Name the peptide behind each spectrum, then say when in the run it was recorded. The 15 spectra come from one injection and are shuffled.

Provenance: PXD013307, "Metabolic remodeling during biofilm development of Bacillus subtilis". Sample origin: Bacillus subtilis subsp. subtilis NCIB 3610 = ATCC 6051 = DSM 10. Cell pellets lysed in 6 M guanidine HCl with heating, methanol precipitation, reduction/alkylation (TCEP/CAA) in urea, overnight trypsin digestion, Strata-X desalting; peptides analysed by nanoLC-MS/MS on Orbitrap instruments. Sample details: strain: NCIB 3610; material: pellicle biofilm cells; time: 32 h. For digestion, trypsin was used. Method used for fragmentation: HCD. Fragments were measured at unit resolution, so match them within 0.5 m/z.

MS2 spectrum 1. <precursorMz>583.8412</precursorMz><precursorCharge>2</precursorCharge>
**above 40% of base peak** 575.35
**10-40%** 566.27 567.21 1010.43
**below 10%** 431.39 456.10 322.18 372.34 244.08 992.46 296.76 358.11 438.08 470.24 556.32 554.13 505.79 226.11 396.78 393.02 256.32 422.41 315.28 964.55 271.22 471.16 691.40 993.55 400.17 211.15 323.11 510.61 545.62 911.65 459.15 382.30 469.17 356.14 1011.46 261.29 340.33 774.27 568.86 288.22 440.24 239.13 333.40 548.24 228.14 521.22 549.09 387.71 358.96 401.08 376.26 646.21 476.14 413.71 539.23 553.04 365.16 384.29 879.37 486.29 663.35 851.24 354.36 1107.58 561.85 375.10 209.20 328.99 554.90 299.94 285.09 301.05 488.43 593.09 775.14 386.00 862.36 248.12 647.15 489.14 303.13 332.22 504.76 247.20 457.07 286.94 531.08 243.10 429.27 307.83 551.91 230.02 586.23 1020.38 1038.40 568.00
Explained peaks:
y4	476.14
y5	575.35
y6	646.21
y8++	456.10
y9	1010.43
b4	521.22
b6	691.40
b8	879.37
b2-NH3	239.13
b8-NH3	862.36
b8-H2O++	431.39
a2	228.14
a3	365.16
y9 isotope	1011.46
Leading candidate: RVHQAVTSLR (prob. 99%)
tR = 17.9 min

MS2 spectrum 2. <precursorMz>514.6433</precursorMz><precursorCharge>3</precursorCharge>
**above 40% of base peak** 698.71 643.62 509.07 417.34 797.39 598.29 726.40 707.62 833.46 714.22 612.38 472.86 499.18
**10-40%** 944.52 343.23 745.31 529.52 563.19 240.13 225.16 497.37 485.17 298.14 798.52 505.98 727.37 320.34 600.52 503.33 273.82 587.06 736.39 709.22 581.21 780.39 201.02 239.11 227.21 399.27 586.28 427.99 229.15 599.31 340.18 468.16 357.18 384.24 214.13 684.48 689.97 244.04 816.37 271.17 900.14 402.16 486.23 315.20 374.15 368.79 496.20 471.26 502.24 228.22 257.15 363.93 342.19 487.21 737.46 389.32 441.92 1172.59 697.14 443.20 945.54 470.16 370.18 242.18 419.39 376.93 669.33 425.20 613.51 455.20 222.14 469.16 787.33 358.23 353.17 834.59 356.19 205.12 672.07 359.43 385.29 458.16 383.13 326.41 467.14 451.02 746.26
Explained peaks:
y3	343.23
y4	499.18
y5	612.38
y6	726.40
y7	797.39
y7++	399.27
y8	944.52
y8++	472.86
y9++	529.52
y10	1172.59
y10++	587.06
y11++	643.62
y12++	707.62
b2	257.15
b3	370.18
b4	485.17
b5	598.29
b6	745.31
b7	816.37
b10++	600.52
b12++	698.71
b2-H2O	239.11
b4-NH3	468.16
a2	229.15
a3	342.19
b3-NH3 or y9+++	353.17
b5 isotope	599.31
y5 isotope	613.51
b6 isotope	746.26
y7 isotope	798.52
y8 isotope	945.54
Leading candidate: KQLDLFANLRPVK (prob. 99%)
tR = 41.5 min

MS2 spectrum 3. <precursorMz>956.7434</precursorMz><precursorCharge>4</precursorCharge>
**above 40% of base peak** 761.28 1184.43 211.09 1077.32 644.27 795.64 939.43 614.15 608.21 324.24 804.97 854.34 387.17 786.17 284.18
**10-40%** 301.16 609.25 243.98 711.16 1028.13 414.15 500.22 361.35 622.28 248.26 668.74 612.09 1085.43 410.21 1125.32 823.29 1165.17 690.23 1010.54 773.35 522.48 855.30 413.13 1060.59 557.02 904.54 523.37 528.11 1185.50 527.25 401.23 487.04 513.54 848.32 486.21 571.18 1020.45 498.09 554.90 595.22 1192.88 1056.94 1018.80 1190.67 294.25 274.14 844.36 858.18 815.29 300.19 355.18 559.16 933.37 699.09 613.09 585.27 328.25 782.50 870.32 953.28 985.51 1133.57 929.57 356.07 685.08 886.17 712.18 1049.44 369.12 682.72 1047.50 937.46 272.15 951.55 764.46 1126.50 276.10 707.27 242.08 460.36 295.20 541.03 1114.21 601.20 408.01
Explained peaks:
y2	294.25
y6	608.21
y7	707.27
y8	854.34
y10	1010.54
y11	1125.32
y18++	951.55
b3	301.16
b4	414.15
b7++	355.18
b8	823.29
b12++	585.27
b15++	699.09
b22++	1018.80
y2-H2O or y5++	276.10
y8 isotope	855.30
y11 isotope	1126.50
Leading candidate: DGKLPVVNFAAGGVATPADAALM(ox)M(ox)QLGADGVFVGSGIFK (prob. 99%)
tR = 64.5 min

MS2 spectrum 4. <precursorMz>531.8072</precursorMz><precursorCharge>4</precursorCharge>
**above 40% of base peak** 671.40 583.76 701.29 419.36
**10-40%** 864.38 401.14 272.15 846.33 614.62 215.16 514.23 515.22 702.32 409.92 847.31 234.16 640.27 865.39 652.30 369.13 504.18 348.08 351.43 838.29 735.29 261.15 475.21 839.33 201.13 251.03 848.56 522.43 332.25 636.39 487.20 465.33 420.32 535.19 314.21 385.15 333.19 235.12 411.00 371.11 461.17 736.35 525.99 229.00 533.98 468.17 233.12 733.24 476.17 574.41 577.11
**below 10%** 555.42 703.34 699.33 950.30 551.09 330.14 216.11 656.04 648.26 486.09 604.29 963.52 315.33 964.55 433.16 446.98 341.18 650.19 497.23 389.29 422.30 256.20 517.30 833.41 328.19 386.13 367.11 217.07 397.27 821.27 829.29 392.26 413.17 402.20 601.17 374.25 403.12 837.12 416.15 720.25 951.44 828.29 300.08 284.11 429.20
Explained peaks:
y2	234.16
y5	517.30
y6	604.29
y7	701.29
y8	838.29
y11++	583.76
y17+++	614.62
b3	284.11
b4	341.18
b7	699.33
b8	846.33
y4-NH3	429.20
y8-NH3	821.27
b8-NH3	829.29
a3	256.20
y7 isotope	702.32
Leading candidate: LGLGKDDFITLIHPSAIVSK (prob. 99%)
tR = 51.5 min

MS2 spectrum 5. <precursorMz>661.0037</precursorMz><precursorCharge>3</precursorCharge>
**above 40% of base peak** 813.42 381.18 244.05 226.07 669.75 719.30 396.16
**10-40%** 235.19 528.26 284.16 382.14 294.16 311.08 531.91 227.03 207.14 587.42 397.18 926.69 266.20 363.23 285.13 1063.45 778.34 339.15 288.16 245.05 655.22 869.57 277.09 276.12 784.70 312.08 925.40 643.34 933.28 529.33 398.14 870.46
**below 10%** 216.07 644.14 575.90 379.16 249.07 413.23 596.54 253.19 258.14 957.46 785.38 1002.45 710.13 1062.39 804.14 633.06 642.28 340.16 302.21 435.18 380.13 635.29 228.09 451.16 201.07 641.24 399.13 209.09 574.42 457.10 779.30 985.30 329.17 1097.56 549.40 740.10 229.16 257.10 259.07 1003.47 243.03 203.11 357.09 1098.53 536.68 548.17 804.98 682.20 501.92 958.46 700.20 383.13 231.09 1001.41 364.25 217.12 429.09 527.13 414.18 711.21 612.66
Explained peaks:
y2	284.16
y3	381.18
y4	528.26
y6	778.34
y7	925.40
y8	1062.39
y8++	531.91
y10++	669.75
y11++	719.30
y12++	784.70
y14++	869.57
y15++	926.69
b2	244.05
b3	357.09
b2-H2O	226.07
b3-H2O	339.15
a2	216.07
a3	329.17
b4-H2O or b7++	396.16
parent-H2O+++	655.22
y3 isotope	382.14
y4 isotope	529.33
y6 isotope	779.30
Leading candidate: ENIGMVFQHFHLFPHK (prob. 99%)
tR = 49.0 min

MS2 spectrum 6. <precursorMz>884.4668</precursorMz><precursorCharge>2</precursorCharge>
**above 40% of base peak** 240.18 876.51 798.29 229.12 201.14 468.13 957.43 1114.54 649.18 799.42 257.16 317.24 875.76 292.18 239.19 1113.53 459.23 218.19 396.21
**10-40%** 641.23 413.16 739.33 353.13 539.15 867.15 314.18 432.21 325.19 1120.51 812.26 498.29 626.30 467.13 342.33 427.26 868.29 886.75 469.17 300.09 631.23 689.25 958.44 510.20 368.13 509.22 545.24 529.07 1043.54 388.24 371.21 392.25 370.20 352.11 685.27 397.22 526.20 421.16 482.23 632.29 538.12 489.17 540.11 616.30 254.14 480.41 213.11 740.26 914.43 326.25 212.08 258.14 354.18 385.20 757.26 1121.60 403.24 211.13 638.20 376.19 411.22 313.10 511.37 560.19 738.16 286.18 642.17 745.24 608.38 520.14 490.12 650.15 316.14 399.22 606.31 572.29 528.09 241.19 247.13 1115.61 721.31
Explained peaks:
y3	317.24
y4	432.21
y6	685.27
y7	798.29
y10	1113.53
b2	257.16
b3	370.20
b2-H2O	239.19
b3-H2O	352.11
b3-NH3	353.13
b4-H2O	467.13
b4-NH3	468.13
b5-H2O	538.12
b5-NH3	539.15
b6-NH3	638.20
a2	229.12
a3	342.33
parent-H2O++	875.76
b4-NH3 isotope	469.17
b5-NH3 isotope	540.11
Leading candidate: QQIDAVAEDLRPDAVK (prob. 99%)
tR = 36.5 min

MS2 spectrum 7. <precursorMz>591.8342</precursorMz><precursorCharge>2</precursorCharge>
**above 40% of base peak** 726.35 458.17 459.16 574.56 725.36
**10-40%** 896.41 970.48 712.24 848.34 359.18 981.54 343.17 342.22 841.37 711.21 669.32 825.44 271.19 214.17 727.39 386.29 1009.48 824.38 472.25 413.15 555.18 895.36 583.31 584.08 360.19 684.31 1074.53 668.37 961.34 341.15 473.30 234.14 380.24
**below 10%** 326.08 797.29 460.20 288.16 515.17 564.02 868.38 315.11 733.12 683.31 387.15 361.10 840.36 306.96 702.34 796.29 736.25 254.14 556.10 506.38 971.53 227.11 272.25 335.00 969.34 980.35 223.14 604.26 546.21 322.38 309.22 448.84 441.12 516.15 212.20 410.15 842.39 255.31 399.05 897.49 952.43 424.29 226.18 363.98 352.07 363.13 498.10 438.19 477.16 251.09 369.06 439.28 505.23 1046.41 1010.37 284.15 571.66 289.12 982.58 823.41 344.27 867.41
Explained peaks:
y2	288.16
y3	359.18
y4	472.25
y6	668.37
y7	725.36
y8	840.36
b2	214.17
b3	343.17
b4	458.17
b5	515.17
b7	711.21
b8	824.38
b9	895.36
y3-H2O	341.15
y8-NH3	823.41
y9-NH3	952.43
b3-NH3	326.08
b4-NH3	441.12
b5-NH3	498.10
a3	315.11
a7	683.31
a9	867.41
Leading candidate: GREDGPVIAIR (prob. 99%)
tR = 29.2 min

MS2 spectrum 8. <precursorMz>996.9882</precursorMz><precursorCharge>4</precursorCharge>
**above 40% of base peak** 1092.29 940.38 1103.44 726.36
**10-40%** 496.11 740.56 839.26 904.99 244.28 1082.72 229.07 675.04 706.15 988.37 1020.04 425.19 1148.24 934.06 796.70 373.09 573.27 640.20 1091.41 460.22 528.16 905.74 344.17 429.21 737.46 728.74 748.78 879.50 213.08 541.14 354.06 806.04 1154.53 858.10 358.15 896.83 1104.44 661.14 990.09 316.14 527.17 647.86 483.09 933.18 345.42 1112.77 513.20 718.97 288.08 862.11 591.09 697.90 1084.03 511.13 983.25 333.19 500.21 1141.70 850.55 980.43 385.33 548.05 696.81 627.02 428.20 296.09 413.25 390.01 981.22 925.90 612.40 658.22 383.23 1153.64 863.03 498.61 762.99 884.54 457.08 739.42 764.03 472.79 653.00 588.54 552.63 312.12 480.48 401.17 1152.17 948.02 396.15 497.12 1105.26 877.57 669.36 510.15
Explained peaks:
y3	333.19
y4	496.11
y6	726.36
y7	839.26
y8	940.38
y9	1103.44
b3	288.08
b4	401.17
b5	500.21
b7	658.22
b16++	862.11
b18++	934.06
b22++	1148.24
y4 isotope	497.12
y9 isotope	1104.44
Leading candidate: ASEIVSAHKEEIDSILSGISDIIDLDMYTLDDYADK (prob. 99%)
tR = 76.8 min

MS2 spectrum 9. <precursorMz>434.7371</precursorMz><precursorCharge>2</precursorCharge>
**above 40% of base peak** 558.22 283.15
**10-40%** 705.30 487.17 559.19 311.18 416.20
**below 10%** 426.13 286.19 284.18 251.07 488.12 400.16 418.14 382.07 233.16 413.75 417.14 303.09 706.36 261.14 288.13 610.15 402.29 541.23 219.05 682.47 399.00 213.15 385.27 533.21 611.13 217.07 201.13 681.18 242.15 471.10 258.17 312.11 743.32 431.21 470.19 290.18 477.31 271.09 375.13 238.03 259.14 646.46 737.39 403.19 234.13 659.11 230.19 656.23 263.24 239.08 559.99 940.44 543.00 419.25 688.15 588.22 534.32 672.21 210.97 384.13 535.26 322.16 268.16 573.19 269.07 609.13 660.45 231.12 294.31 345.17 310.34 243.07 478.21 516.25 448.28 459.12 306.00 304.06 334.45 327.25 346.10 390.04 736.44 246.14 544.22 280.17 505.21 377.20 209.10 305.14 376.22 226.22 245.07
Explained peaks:
y2	303.09
y3	416.20
y4	487.17
y5	558.22
y6	705.30
b2	311.18
b3	382.07
y4-NH3	470.19
y5-NH3	541.23
a2	283.15
y4 isotope	488.12
y5 isotope	559.19
y6 isotope	706.36
Leading candidate: YFAAIQR (prob. 98%)
tR = 28.6 min

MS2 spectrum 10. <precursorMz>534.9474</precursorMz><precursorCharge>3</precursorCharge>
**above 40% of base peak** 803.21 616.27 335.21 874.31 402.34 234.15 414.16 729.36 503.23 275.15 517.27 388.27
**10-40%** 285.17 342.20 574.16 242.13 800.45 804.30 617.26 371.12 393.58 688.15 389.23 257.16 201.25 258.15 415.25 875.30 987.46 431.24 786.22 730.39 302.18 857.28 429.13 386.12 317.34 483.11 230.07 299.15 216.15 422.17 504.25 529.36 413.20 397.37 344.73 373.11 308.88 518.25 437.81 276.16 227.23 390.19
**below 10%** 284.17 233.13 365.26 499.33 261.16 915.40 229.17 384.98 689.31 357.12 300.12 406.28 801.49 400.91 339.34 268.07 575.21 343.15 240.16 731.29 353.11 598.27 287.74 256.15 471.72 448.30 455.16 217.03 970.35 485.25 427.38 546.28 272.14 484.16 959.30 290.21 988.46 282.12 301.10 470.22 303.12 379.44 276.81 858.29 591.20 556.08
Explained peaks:
y2	275.15
y3	388.27
y4	503.23
y5	616.27
y6++	365.26
y7	800.45
y7++	400.91
y8	915.40
b2	285.17
b3	414.16
b4	574.16
b5	688.15
b5++	344.73
b6	803.21
b6++	402.34
b7	874.31
b7++	437.81
y5-H2O	598.27
b2-NH3	268.07
b8-NH3	970.35
a3	386.12
y2-H2O or a2	257.16
y6 or b12++	729.36
b3 isotope	415.25
y4 isotope	504.25
b4 isotope	575.21
y5 isotope	617.26
b5 isotope	689.31
y7 isotope	801.49
b6 isotope	804.30
b7 isotope	875.30
Leading candidate: RQEC(cam)NDALLDLKK (prob. 99%)
tR = 27.1 min

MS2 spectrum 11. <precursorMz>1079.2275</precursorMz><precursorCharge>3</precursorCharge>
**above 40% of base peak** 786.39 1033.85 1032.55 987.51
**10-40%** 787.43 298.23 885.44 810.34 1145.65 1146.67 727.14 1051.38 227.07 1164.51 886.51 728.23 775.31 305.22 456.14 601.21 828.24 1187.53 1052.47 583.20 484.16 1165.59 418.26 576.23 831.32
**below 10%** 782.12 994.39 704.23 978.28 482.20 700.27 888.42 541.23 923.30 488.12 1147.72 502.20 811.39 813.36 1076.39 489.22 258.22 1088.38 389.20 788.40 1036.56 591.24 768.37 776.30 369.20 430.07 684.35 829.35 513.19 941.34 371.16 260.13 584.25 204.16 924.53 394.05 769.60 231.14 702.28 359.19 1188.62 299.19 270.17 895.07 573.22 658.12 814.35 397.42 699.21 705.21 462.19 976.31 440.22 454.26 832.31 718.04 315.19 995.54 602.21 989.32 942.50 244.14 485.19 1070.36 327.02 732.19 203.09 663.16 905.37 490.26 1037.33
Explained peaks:
y2	204.16
y3	305.22
y4	418.26
y6	576.23
y8	786.39
y9	885.44
y10	1032.55
y11	1145.65
y19++	987.51
y20++	1036.56
b2	231.14
b3	359.19
b4	488.12
b5	601.21
b6	702.28
b7	831.32
b8	994.39
b9	1051.38
b10	1164.51
y8-H2O	768.37
b5-H2O	583.20
b7-H2O	813.36
a2	203.09
b5 isotope	602.21
y8 isotope	787.43
b7 isotope	832.31
y9 isotope	886.51
b9 isotope	1052.47
b10 isotope	1165.59
Leading candidate: VMQELTEYGLVPEAWGGETIFVPLSALTGK (prob. 99%)
tR = 72.5 min

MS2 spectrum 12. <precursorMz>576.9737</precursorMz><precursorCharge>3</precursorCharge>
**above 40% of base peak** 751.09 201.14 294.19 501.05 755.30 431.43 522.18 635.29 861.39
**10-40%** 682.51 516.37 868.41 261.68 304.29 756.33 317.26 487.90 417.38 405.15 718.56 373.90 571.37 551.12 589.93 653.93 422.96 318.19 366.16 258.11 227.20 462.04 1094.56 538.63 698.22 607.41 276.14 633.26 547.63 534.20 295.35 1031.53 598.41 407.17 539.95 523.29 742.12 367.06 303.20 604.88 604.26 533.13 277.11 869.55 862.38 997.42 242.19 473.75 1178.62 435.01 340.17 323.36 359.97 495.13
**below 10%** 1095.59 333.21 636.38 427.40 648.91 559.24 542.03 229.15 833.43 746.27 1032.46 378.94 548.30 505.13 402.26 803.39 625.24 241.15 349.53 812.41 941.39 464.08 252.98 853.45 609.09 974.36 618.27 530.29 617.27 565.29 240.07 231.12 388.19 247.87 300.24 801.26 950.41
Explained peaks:
y2	294.19
y4	551.12
y5	698.22
y5++	349.53
y6	755.30
y7	868.41
y7++	435.01
y8	997.42
y9	1094.56
y9++	547.63
y10++	604.26
y11++	682.51
y12++	751.09
y12+++	501.05
b2	229.15
b3	366.16
b4	522.18
b4++	261.68
b5	635.29
b7	861.39
b7++	431.43
b8	974.36
b8++	487.90
b9	1031.53
b9++	516.37
b10	1178.62
b10++	589.93
b11++	653.93
b12++	718.56
y3-H2O	405.15
y4-NH3	534.20
b5-H2O	617.27
b5-NH3	618.27
a2	201.14
y2-H2O or y4++	276.14
b4 isotope	523.29
b5 isotope	636.38
y6 isotope	756.33
b7 isotope	862.38
y7 isotope	869.55
b9 isotope	1032.46
y9 isotope	1095.59
Leading candidate: DLHRIPELGFQEFK (prob. 99%)
tR = 43.3 min

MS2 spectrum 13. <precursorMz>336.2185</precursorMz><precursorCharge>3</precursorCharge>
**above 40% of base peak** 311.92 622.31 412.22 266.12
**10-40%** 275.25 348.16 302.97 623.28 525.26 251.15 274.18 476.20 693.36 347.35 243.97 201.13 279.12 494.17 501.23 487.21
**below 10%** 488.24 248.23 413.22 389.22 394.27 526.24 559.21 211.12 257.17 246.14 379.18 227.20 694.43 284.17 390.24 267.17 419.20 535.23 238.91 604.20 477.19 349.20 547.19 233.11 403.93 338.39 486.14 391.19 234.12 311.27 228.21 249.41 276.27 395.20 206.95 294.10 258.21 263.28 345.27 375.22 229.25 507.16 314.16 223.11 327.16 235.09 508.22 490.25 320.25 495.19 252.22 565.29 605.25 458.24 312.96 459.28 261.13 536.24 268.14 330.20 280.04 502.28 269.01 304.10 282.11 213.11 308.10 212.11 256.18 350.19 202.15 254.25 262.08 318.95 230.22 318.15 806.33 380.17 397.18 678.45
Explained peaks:
y2	275.25
y3	412.22
y4	525.26
y5	622.31
y5++	311.92
y6	693.36
y6++	347.35
b2	201.13
b3	314.16
y2-H2O	257.17
y3 isotope	413.22
y4 isotope	526.24
y5 isotope	623.28
y6 isotope	694.43
Leading candidate: SLLAPLHKK (prob. 99%)
tR = 23.8 min

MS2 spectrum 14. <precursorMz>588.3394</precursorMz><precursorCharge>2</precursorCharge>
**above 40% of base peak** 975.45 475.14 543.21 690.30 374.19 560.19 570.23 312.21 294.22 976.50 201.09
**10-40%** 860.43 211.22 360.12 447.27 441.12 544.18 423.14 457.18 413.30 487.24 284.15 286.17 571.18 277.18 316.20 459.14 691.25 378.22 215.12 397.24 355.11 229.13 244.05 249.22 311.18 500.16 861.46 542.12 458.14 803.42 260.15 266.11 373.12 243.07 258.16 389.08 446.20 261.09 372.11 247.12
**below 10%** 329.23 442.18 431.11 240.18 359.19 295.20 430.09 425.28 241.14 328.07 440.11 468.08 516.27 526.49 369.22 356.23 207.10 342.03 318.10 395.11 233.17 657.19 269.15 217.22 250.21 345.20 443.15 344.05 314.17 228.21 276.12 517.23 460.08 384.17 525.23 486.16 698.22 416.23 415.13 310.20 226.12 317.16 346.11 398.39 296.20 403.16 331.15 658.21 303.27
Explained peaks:
y2	260.15
y3	359.19
y4	446.20
y5	543.21
y6	690.30
y7	803.42
y8	860.43
y9	975.45
b2	201.09
b3	316.20
b4	373.12
b5	486.16
y2-NH3	243.07
y5-H2O	525.23
b4-H2O	355.11
b5-H2O	468.08
y5 isotope	544.18
y6 isotope	691.25
y8 isotope	861.46
y9 isotope	976.50
Leading candidate: SLDGLFPSVLK (prob. 99%)
tR = 54.2 min

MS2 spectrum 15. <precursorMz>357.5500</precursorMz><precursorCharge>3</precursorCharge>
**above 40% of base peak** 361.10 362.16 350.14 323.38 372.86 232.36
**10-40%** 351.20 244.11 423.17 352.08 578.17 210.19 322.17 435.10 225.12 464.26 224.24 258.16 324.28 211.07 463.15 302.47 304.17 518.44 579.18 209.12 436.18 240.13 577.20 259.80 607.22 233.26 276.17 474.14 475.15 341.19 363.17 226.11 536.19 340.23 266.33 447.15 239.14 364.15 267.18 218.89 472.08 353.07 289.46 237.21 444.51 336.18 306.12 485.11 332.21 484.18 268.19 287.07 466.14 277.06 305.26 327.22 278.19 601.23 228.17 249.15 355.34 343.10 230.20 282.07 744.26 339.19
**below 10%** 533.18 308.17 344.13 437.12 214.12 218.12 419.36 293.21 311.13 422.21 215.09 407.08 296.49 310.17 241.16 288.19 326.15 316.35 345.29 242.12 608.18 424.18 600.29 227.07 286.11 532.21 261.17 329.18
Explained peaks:
y2	276.17
y3	423.17
y6++	372.86
b2	228.17
b3	327.22
b4	464.26
y3 isotope	424.18
Leading candidate: KVVHAIFEK (prob. 99%)
tR = 21.9 min